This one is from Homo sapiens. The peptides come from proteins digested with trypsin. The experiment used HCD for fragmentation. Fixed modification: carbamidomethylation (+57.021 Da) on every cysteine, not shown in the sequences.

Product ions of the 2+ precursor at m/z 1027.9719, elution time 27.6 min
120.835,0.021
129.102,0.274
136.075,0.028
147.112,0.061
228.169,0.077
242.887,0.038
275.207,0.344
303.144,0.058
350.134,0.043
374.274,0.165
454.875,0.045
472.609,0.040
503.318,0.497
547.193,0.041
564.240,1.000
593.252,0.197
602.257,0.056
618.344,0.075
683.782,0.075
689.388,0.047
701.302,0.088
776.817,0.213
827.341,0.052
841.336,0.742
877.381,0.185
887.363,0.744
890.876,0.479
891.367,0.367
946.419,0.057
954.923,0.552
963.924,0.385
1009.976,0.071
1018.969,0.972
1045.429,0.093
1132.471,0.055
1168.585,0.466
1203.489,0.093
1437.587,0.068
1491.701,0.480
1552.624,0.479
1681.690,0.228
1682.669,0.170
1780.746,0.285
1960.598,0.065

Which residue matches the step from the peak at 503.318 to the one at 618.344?
It works out to 115.026, which fits aspartate (D) (residue mass 115.027).

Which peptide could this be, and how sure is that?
{"YREDHADSASAYADEVKK": "99%"}

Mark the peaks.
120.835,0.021 [none]
129.102,0.274 [y1-18]
136.075,0.028 [immonium Y]
147.112,0.061 [y1]
228.169,0.077 [internal-VK]
242.887,0.038 [none]
275.207,0.344 [y2]
303.144,0.058 [b2-17]
350.134,0.043 [internal-YAD]
374.274,0.165 [y3]
454.875,0.045 [none]
472.609,0.040 [none]
503.318,0.497 [y4]
547.193,0.041 [none]
564.240,1.000 [b4]
593.252,0.197 [b11-18(2+)]
602.257,0.056 [b11(2+)]
618.344,0.075 [y5]
683.782,0.075 [b12(2+)]
689.388,0.047 [y6]
701.302,0.088 [b5]
776.817,0.213 [b14(2+)]
827.341,0.052 [none]
841.336,0.742 [b15(2+)]
877.381,0.185 [none]
887.363,0.744 [b7]
890.876,0.479 [b16(2+)]
891.367,0.367 [none]
946.419,0.057 [b17-17(2+)]
954.923,0.552 [b17(2+)]
963.924,0.385 [none]
1009.976,0.071 [none]
1018.969,0.972 [precursor-18(2+)]
1045.429,0.093 [b9]
1132.471,0.055 [b10]
1168.585,0.466 [y11]
1203.489,0.093 [b11]
1437.587,0.068 [b13]
1491.701,0.480 [y14]
1552.624,0.479 [b14]
1681.690,0.228 [b15]
1682.669,0.170 [none]
1780.746,0.285 [b16]
1960.598,0.065 [none]

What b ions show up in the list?
b4, b5, b7, b9, b10, b11, b12, b13, b14, b15, b16 and b17.

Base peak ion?
The ion b4 accounts for m/z 564.240: the first 4 residues (YRED), charge 1+.